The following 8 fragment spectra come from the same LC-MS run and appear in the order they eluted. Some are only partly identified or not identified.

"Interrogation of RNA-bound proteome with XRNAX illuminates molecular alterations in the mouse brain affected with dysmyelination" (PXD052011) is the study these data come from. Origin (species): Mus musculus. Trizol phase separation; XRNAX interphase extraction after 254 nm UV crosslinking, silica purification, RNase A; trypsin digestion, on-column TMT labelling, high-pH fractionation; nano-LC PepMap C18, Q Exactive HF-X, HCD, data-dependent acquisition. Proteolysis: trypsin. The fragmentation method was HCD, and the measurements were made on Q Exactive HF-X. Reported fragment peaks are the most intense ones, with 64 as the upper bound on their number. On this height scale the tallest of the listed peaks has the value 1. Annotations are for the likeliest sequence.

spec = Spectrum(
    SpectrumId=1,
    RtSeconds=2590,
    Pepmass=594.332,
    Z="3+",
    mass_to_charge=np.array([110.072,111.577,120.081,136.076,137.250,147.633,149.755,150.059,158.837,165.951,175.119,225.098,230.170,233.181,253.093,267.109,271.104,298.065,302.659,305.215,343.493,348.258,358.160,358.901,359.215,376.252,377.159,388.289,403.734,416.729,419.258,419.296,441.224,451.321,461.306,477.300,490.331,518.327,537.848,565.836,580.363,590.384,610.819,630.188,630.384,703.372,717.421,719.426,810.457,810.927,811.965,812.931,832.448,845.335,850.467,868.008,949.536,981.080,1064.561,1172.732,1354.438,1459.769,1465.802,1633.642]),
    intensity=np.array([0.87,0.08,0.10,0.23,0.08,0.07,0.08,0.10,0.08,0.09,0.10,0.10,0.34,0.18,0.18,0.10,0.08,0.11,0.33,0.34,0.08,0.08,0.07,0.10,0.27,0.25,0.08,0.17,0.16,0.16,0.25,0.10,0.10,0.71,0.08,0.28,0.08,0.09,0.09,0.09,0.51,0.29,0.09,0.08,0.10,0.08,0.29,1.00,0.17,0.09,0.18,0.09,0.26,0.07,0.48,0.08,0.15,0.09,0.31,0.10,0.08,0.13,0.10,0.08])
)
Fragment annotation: y1 451.321, y2 580.363, y3 717.421, y3++ 359.215, y4 832.448, y4++ 416.729, y9++ 703.372, b1 376.252, b2 477.300, b3 590.384, b4 719.426, b5 850.467, b6 949.536, b7 1064.561, a1 348.258, int N[+0.9840]H-CO 225.098, int N[+0.9840]H 253.093, int HE 267.109, imm H 110.072, whole tag 305.215
Best match: [+304.2071]-ATLEMVN[+0.9840]HEK[+304.2071]
How sure: 0.99
Precursor neutral mass: 1779.974 Da

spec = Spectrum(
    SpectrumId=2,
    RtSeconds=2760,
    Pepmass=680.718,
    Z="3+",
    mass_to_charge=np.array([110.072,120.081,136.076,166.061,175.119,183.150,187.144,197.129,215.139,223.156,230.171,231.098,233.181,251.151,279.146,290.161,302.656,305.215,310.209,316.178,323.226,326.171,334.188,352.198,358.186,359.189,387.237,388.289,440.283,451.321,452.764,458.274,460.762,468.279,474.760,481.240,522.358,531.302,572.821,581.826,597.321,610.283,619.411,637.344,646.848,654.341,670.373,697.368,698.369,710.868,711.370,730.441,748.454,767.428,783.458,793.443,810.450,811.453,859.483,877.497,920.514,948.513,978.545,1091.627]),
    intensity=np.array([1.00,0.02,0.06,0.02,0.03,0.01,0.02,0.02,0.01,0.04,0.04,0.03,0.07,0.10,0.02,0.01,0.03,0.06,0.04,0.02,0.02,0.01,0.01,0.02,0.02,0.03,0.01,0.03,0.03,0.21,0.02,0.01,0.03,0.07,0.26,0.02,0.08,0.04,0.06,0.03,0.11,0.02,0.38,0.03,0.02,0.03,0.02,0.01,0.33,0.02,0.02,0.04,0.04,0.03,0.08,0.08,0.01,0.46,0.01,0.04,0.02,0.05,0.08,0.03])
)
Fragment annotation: y1 451.321, y2 522.358, y3 619.411, y3++ 310.209, y4 748.454, y5 877.497, y6 978.545, y7 1091.627, b1 468.279, b2 597.321, b3 698.369, b4 811.453, b5 948.513, b5++ 474.760, b6++ 531.302, b7++ 581.826, b9++ 710.868, y4-H2O 730.441, y5-H2O 859.483, b4-H2O 793.443, b7-H2O++ 572.821, b8-H2O++ 637.344, a1 440.283, a3 670.373, a4 783.458, a5 920.514, int TI-CO 187.144, int TI-H2O 197.129, int TI 215.139, int IH-CO 223.156, int ET 231.098, int IH 251.151, int TIH-H2O 334.188, int TIH 352.198, int ETIH 481.240, imm H 110.072, imm Y 136.076, whole tag 305.215, b9++ M+1 711.370
Best match: [+304.2071]-YETIHLTEEPAK[+304.2071] via the M+1 peak
How sure: 0.99
Precursor neutral mass: 2039.132 Da (M+1 peak)

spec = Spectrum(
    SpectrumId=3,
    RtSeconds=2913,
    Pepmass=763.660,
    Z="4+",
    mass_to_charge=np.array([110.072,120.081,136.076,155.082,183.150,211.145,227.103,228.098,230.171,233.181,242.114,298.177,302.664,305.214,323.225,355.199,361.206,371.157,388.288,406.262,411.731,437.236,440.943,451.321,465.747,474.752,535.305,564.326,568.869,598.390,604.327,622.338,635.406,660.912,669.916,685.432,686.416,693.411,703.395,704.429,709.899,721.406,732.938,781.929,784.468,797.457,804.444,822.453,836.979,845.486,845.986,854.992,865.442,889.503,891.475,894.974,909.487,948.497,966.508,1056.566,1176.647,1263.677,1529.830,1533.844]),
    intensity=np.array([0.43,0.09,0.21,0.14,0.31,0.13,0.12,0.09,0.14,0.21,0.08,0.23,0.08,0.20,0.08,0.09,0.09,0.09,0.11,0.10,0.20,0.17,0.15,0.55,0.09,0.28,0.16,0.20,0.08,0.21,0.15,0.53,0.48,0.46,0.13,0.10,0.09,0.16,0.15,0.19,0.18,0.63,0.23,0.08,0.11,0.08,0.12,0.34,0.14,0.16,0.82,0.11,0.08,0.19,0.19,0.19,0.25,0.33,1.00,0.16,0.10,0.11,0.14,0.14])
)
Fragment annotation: y1 451.321, y3 635.406, y7++ 709.899, y9++ 781.929, y11++ 894.974, b1 406.262, b2 535.305, b3 622.338, b4 721.406, b5 822.453, b6 909.487, b7 966.508, b9 1176.647, b10 1263.677, y4-H3PO4 704.429, y5-H3PO4++ 568.869, y7-H3PO4++ 660.912, y9-H3PO4++ 732.938, y10-H3PO4++ 797.457, y11-H3PO4++ 845.986, y12-H3PO4++ 889.503, b3-H2O 604.327, b4-H2O 703.395, b5-H2O 804.444, b6-H2O 891.475, b7-H2O 948.497, a4 693.411, int GP 155.082, int PL-CO 183.150, int PL 211.145, int PE 227.103, int SGP 242.114, int PLS 298.177, int SGPL 355.199, int SPEG 371.157, whole tag 305.214
Best match: [+304.2071]-TESVTSGPLSPEGSPSK[+304.2071]S[+79.9663]PSK[+304.2071]
How sure: 0.98
Precursor neutral mass: 3050.611 Da

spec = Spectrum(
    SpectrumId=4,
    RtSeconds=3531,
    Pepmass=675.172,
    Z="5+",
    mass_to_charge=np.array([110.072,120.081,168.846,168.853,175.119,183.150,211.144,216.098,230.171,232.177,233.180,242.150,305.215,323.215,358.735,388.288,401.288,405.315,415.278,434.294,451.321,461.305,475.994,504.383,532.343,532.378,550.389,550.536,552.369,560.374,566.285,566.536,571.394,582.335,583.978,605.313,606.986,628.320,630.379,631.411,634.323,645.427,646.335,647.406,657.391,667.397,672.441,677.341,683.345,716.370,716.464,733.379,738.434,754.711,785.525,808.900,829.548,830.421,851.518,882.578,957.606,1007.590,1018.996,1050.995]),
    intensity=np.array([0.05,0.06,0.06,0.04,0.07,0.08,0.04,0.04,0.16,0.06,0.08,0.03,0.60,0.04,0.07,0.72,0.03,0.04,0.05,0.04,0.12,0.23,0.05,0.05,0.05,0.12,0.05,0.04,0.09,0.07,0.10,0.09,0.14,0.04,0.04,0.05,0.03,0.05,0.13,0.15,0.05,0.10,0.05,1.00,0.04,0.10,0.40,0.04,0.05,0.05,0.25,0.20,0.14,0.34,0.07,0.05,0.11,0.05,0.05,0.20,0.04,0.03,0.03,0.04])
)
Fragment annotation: y1 175.119, y3 401.288, y5 571.394, y6 672.441, y7 785.525, y8 882.578, b3 646.335, b10+++ 605.313, b11+++ 634.323, b12+++ 683.345, b13+++ 716.370, b14+++ 754.711, b16+++ 830.421, b3-CH4SO 582.335, b3-H2O 628.320, imm H 110.072, imm F 120.081, whole tag 305.215
Best match: [+304.2071]-GM[+15.9949]HPNK[+304.2071]EEHESFVDINPLTGIILR via the M+1 peak
How sure: 0.90
Precursor neutral mass: 3370.824 Da (M+1 peak)

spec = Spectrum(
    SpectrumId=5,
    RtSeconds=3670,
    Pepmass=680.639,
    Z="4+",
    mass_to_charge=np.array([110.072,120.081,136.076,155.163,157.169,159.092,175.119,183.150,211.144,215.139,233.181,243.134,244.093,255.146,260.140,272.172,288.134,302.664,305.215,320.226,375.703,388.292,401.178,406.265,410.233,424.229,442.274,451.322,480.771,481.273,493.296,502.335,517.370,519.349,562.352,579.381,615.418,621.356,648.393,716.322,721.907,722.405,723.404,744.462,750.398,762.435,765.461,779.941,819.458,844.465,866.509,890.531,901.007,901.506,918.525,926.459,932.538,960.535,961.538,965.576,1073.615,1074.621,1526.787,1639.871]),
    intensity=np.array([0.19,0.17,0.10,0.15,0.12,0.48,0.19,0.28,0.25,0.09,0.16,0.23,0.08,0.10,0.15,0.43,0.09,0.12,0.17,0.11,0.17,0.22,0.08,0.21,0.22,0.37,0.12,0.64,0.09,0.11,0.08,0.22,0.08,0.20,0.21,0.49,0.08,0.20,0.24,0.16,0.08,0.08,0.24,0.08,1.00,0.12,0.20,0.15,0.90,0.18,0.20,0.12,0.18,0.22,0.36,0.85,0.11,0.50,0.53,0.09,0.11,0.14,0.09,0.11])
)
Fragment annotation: y1 175.119, y2 272.172, y6 716.322, y8 926.459, y10++ 723.404, y11++ 779.941, y12++ 844.465, y13++ 901.007, b1 406.265, b2 519.349, b3 648.393, b4 762.435, b5 819.458, b6 918.525, y2-NH3 255.146, b6-NH3 901.506, a6 890.531, whole tag 305.215
Best match: [+304.2071]-TLENGVLELSK[+304.2071]PLGEEEPR via the M+1 peak
How sure: 0.99
Precursor neutral mass: 2718.527 Da (M+1 peak)

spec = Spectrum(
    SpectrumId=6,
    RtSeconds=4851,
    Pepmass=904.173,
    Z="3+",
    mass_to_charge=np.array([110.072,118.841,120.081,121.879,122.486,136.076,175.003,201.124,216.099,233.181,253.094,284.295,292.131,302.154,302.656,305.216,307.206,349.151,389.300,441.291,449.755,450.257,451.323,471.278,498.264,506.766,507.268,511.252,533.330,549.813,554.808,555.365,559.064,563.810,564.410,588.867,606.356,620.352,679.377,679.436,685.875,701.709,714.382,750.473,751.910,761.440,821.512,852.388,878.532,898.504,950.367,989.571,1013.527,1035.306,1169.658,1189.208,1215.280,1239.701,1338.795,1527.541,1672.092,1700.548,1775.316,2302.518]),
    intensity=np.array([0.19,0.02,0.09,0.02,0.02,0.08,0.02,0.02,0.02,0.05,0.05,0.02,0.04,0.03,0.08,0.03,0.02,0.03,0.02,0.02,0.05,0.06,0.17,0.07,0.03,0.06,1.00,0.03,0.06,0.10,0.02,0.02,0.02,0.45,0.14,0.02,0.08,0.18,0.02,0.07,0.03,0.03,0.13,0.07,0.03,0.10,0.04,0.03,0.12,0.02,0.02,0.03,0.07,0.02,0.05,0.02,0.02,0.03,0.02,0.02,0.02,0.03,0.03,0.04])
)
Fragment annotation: y1 451.323, y2 564.410, y3 679.436, y4 750.473, y5 821.512, y6 878.532, y8 1169.658, b2 533.330, b4 761.440, b5 898.504, b5++ 449.755, b6 1013.527, b6++ 507.268, b7++ 563.810, b8 1239.701, b8++ 620.352, b9++ 685.875, b10++ 714.382, y7-NH3 989.571, b6-H2O++ 498.264, b7-H2O++ 554.808, int DH 253.094, int YQ 292.131, int IMG 302.154, int YQG 349.151, imm H 110.072, imm Y 136.076, whole tag 305.216, b5++ M+1 450.257
Best match: [+304.2071]-IDLDHDLIMGIYQGAADLK[+304.2071] via the M+1 peak
How sure: 0.99
Precursor neutral mass: 2709.497 Da (M+1 peak)

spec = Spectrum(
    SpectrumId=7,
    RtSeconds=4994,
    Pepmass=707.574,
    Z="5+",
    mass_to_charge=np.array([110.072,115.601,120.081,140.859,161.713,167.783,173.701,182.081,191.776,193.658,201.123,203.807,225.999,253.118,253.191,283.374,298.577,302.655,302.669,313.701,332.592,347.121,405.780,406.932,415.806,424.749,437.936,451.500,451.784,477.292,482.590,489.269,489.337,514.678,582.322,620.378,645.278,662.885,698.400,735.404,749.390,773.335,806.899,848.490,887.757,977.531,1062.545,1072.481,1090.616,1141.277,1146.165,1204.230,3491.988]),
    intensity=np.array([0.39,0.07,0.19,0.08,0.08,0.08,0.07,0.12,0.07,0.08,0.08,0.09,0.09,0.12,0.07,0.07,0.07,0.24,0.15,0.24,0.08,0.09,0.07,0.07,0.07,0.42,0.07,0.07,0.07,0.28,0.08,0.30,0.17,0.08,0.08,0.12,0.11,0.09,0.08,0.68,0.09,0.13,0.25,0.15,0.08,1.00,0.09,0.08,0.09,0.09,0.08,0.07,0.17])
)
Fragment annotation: y5 645.278, y6 773.335, y9 1072.481, b2 489.337, b3++ 313.701, b6++ 477.292, imm H 110.072
Best match: [+304.2071]-ALHLVDIQEAMATAHVTEILADIQSHMDR via the M+1 peak
How sure: 0.45
Runners-up: [+304.2071]-ALHLVDIQ[+0.9840]EAMATAHVTEILADIQSHMDR 0.15
Either deamidation, or the instrument picked a heavier isotope.
Precursor neutral mass: 3532.834 Da (M+1 peak)

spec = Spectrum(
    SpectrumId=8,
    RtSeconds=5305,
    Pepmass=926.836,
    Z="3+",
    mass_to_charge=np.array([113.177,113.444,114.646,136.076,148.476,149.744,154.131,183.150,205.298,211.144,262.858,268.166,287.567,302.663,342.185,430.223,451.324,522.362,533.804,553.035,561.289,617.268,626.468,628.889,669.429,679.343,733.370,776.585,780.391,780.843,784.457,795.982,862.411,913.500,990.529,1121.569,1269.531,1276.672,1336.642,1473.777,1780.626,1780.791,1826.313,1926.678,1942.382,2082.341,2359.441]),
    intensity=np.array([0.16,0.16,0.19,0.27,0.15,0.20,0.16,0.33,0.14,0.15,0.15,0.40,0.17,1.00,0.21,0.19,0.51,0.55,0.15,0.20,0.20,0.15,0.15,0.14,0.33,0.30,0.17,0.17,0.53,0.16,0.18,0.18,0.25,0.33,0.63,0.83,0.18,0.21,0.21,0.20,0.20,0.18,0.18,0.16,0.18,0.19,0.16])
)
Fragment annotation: y1 451.324, y2 522.362, y3 669.429, y4 784.457, y5 913.500, y8 1276.672, b4 679.343, b5 780.391, b7 990.529, b8 1121.569, int PLG 268.166, int PIM 342.185, imm Y 136.076
Best match: [+304.2071]-GMGETPIMPLGISYIEDFAK[+304.2071] via the M+1 peak
How sure: 0.99
Precursor neutral mass: 2777.486 Da (M+1 peak)